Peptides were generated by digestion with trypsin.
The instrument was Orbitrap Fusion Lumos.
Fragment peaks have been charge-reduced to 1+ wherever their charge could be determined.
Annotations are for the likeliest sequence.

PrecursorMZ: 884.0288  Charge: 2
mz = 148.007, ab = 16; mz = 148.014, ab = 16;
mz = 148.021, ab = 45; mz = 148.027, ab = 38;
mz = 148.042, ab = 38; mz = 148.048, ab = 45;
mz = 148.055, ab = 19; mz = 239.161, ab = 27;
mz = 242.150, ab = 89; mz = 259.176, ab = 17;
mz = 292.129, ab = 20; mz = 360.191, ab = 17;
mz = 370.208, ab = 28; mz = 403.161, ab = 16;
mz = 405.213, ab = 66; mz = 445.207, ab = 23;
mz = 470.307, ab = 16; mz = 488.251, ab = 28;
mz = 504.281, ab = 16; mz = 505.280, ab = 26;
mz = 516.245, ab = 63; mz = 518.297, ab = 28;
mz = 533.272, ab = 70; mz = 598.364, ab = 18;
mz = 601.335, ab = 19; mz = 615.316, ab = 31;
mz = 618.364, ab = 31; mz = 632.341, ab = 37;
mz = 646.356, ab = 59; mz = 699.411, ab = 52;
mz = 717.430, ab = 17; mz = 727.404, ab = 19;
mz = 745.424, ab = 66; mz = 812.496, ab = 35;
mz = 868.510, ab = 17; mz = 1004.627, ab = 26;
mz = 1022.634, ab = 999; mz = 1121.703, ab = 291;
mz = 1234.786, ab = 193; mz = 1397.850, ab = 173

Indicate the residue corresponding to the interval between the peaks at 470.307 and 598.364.
The spacing comes out at 128.057. That corresponds to glutamine (Q), residue mass 128.059.

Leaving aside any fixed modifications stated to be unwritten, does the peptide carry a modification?
Yes, the following: a heavy SILAC label on K16.

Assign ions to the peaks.
y4 = 470.307; y5 +Q = 598.364; y6 +T = 699.411; y7 +L = 812.496; y9 +PI = 1022.634; y10 +V = 1121.703; y11 +L = 1234.786; y12 +Y = 1397.850; b3 +GAL = 242.150; b4 +Q = 370.208; b5 +Y = 533.272; b6 +L = 646.356; b7 +V = 745.424; y9-H2O = 1004.627; b5-NH3 = 516.245; a5 = 505.280; a6 = 618.364; a7 = 717.430; internal QY = 292.129; internal LQY = 405.213; internal QYLV = 504.281; internal LQYL = 518.297

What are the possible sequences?
GALQYLVPILTQTLTK[+8.0142]
Confidence: 0.99
Close rivals: -